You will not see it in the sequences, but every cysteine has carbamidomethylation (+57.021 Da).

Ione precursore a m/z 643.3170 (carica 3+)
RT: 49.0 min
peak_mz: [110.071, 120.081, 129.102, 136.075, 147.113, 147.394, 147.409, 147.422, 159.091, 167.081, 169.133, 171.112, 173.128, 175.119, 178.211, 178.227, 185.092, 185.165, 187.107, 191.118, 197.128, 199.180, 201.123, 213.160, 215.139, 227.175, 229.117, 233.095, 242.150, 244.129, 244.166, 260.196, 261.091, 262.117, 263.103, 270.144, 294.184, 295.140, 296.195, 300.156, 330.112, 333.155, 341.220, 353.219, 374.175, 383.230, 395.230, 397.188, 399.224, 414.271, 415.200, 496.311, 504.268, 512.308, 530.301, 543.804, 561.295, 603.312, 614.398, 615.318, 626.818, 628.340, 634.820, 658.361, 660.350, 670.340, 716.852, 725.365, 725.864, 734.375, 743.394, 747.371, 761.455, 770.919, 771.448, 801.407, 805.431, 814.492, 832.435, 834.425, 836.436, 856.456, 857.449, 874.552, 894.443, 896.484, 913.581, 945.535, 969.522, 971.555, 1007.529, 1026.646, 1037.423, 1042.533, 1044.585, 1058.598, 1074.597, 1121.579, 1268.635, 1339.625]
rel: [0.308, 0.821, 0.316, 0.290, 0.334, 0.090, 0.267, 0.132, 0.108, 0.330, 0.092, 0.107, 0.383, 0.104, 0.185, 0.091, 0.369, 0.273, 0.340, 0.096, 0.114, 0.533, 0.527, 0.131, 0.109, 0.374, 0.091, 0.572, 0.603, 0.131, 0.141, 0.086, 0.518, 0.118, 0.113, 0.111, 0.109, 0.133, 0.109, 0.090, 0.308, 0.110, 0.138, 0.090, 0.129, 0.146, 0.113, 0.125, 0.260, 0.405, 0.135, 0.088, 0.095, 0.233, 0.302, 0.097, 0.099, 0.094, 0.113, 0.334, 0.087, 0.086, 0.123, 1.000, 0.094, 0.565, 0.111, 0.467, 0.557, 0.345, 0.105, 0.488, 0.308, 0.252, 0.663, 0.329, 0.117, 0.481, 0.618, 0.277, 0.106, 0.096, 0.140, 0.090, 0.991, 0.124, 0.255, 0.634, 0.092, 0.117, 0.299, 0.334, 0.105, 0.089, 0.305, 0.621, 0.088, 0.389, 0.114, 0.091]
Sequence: EMSLQAFNIFSQHTFK
Confidence: firm, 99%
Modified residues: none
Mass error: -0.3 ppm
Intensity explained: 33%
Bonds covered: 12 of 15
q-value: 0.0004
Termini: one end was not made by the enzyme
Annotation: y1 147.11, y2 294.18, y3 395.23, y5 660.35, y6 747.37, y7 894.44, y8 1007.53, y8^2+ 504.27, y9 1121.58, y9^2+ 561.30, y10^2+ 634.82, y11^2+ 670.34, y12^2+ 734.38, y14^2+ 834.43, b2 261.09, b11 1268.64, y1-H2O 129.10, y12-H2O^2+ 725.37, y12-NH3^2+ 725.86, b3-H2O 330.11, a2 233.10, int(AFN) 333.16, imm(H) 110.07, imm(F) 120.08

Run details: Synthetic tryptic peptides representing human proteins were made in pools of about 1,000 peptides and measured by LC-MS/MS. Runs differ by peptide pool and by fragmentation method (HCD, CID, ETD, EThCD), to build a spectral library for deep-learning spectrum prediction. Sample details: run type: standard; material: synthetic tryptic peptide pool. Precursors were fragmented using HCD; instrument: Orbitrap Fusion ETD. The peptides are synthetic standards.